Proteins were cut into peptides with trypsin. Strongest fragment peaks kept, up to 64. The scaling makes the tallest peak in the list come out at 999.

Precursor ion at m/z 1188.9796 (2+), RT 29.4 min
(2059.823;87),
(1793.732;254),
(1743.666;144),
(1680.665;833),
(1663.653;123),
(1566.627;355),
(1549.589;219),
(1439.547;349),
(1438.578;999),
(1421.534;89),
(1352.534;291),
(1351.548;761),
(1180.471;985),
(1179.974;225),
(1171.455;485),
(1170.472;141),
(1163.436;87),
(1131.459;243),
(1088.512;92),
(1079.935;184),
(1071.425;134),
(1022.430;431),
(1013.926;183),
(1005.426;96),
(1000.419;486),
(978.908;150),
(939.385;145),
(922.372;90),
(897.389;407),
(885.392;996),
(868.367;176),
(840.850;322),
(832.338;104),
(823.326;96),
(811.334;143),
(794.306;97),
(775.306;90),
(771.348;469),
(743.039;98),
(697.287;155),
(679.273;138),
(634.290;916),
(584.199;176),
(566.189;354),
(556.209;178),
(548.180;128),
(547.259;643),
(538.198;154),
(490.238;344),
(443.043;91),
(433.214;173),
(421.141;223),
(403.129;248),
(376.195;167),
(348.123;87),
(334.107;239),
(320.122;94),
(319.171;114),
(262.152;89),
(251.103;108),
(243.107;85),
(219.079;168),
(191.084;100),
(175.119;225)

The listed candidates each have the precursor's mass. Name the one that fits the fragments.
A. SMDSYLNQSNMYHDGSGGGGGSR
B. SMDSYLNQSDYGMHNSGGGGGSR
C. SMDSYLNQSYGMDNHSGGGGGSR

C (SMDSYLNQSYGMDNHSGGGGGSR).

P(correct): 99%
Interpreted peaks: 1438.578 is y15+, 885.392 is y10+, 1180.471 is prec-NH3++, 634.290 is y8+, 1680.665 is y17+, 1351.548 is y14+, 547.259 is y7+, 1000.419 is y11+, 1171.455 is b10-H2O+, 771.348 is y9+, 1022.430 is y20++, 897.389 is y18++, 1566.627 is y16+, 566.189 is b5-H2O+, 490.238 is y6+, 840.850 is y17++, 1793.732 is y18+, 403.129 is b4-H2O+, 1131.459 is y12+, 334.107 is b3+, 175.119 is y1+, 1179.974 is prec-H2O++, 421.141 is b4+, 1549.589 is y16-NH3+, 1079.935 is y21++, 1013.926 is y20-NH3++, 556.209 is a5+, 868.367 is y10-NH3+, 584.199 is b5+, 433.214 is y5+, 219.079 is b2+, 376.195 is y4+, 697.287 is b6+, 978.908 is y19++, 939.385 is b8+, 1743.666 is b15+, 811.334 is b7+, 1170.472 is y13-H2O+, 679.273 is b6-H2O+, 1071.425 is y21-NH3++, 1663.653 is y17-NH3+, 319.171 is y3+, 251.103 is internal-SY, 832.338 is y17-NH3++, 191.084 is a2+, 794.306 is b7-NH3+, 775.306 is y16-NH3++, 922.372 is b8-NH3+, 1421.534 is y15-NH3+, 262.152 is y2+, 243.107 is internal-NQ